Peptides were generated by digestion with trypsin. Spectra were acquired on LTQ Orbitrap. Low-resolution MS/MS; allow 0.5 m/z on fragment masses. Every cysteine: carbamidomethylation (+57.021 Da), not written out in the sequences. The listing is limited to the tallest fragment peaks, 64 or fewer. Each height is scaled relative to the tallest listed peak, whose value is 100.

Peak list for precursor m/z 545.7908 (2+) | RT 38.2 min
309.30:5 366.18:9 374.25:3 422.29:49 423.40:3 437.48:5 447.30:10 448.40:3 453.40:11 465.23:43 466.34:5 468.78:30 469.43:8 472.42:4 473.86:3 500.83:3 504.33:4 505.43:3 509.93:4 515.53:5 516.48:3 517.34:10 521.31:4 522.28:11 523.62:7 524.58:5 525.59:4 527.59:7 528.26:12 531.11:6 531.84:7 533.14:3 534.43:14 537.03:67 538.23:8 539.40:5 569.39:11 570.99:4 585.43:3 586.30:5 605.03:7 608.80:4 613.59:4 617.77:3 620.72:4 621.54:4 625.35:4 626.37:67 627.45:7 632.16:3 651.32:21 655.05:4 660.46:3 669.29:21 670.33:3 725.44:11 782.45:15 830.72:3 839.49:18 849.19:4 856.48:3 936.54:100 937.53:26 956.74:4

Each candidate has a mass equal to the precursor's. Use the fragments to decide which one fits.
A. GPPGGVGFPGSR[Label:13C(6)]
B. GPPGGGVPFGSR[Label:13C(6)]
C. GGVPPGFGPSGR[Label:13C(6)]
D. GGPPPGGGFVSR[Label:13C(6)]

(A)
Tally of matched b and y ions: 14 for A, 12 for B, 5 for C and 4 for D.

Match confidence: 0.99
Fragment matches: {"y4": 422.29, "y5": 569.39, "y6": 626.37, "y7": 725.44, "y8": 782.45, "y9": 839.49, "y10": 936.54, "y10 2+": 468.78, "y11 2+": 517.34, "b4": 309.30, "b5": 366.18, "b6": 465.23, "b7": 522.28, "b8": 669.29, "b6-H2O": 447.30, "b7-H2O": 504.33, "b8-H2O": 651.32, "precursor-H2O 2+": 537.03, "y4 isotope": 423.40, "b6-H2O isotope": 448.40, "b6 isotope": 466.34, "y6 isotope": 627.45, "b8 isotope": 670.33, "y10 isotope": 937.53}